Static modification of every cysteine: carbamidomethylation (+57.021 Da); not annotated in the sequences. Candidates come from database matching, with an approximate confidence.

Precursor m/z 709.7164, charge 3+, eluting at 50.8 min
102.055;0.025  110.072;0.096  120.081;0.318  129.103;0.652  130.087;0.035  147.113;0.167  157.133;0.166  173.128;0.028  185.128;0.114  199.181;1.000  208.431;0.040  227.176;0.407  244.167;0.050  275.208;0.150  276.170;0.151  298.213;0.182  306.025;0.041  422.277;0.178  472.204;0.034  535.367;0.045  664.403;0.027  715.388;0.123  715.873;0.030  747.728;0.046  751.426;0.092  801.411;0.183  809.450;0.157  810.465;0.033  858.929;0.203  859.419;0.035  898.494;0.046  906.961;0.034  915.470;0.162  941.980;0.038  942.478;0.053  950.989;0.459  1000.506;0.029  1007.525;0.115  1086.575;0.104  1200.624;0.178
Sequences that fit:
- IIALDGDTKNSTFSEIFKK: 99%
Molecular formula: C96H155N23O31
Error: +0.7 ppm
Intensity explained: 90%
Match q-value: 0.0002
Species: Homo sapiens
Neutral mass: 2126.127 Da
Order not fixed by the main ion series: G6-D7, T8-K9, S11-T12
Explained peaks:
102.06 → imm E
120.08 → imm F
129.10 → y1-18
130.09 → y1-17
147.11 → y1
157.13 → int IA-28
185.13 → int IA
199.18 → a2
227.18 → b2
275.21 → y2
276.17 → int FK
298.21 → b3
422.28 → y3
535.37 → y4
664.40 → y5
715.39 → y12(2+)
751.43 → y6
801.41 → y14(2+)
858.93 → y15(2+)
898.49 → y7
906.96 → y16-17(2+)
915.47 → y16(2+)
941.98 → y17-18(2+)
942.48 → y17-17(2+)
950.99 → y17(2+)
1007.53 → y18(2+)
1086.58 → y9
1200.62 → y10

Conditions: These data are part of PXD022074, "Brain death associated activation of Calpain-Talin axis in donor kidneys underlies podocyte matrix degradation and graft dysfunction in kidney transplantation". In terms of species, the sample is from Homo sapiens. Experimental condition: run type: fraction series; material: kidney cortex biopsy, pooled; fraction: gel slice 11. The proteins had been digested by trypsin. Run on Q Exactive HF.